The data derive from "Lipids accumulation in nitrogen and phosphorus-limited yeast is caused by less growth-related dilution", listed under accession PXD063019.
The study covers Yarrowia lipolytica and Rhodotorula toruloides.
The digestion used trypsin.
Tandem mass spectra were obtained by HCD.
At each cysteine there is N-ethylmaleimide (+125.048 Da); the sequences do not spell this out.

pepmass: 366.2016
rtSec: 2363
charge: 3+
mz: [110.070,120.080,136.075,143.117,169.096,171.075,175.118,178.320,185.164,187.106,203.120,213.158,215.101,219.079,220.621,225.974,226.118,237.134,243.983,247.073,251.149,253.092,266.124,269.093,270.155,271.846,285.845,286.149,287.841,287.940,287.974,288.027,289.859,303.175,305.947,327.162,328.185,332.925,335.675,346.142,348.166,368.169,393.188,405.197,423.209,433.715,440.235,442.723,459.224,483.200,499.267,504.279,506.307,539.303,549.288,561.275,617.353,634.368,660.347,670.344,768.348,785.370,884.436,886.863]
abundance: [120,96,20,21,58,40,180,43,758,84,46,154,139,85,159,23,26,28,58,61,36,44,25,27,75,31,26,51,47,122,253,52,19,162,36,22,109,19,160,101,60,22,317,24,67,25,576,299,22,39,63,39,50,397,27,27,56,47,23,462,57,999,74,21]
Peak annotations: y1 = 175.118, y2 = 303.175, y3 = 440.235, y3^2 = 220.621, y4 = 539.303, y4^2 = 270.155, y5 = 670.344, y5^2 = 335.675, y6 = 785.370, y6^2 = 393.188, y7 = 884.436, y7^2 = 442.723, y8^2 = 499.267, b2 = 213.158, y2-NH3 = 286.149, y3-NH3 = 423.209, y5-NH3^2 = 327.162, y6-NH3 = 768.348, y7-H2O^2 = 433.715, a2 = 185.164, internal VD-CO = 187.106, internal VD = 215.101, internal DM-CO = 219.079, internal VH = 237.134, internal DM = 247.073, internal HQ = 266.124, internal LVD = 328.185, internal VDM = 346.142, internal LVDM = 459.224, internal DMVH = 483.200, immonium H = 110.070
Possible identities:
#1 VLVDMVHQR 99%
Elemental formula: C47H81N15O13S | Bond coverage: 8 of 8 | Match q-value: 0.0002 | Residues whose order the peaks leave open: none